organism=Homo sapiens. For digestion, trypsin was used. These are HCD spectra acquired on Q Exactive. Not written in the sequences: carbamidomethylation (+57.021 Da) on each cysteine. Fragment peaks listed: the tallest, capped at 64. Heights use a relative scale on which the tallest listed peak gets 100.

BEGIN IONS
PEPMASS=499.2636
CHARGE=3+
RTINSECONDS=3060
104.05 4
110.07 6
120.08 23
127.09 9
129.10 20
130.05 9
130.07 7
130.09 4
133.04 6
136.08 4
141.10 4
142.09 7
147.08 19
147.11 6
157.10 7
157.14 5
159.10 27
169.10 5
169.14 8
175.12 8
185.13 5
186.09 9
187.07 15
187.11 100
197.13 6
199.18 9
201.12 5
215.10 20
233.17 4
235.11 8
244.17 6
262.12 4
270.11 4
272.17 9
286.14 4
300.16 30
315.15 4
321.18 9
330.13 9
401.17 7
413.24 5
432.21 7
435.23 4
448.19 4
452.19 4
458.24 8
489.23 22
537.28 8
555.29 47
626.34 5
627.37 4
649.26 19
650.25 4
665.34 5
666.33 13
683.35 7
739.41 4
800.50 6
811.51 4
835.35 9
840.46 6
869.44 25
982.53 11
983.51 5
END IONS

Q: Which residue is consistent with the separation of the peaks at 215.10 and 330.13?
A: Gap: 115.03 | Match: aspartate (D) | Residue mass: 115.03

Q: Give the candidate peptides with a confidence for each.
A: DVDALLWQPHSSK
ID confidence: 99%

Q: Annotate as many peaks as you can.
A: y1+ at 147.11, y3+ at 321.18, y4+ at 458.24, y5+ at 555.29, y6+ at 683.35, y7+ at 869.44, y8+ at 982.53, b2+ at 215.10, b3+ at 330.13, b4+ at 401.17, y1-H2O+ at 129.10, y1-NH3+ at 130.09, y5-H2O+ at 537.28, y6-H2O+ at 665.34, y6-NH3+ at 666.33, a2+ at 187.11, internal VDA at 286.14, internal DALL at 413.24, imm H at 110.07, imm W at 159.10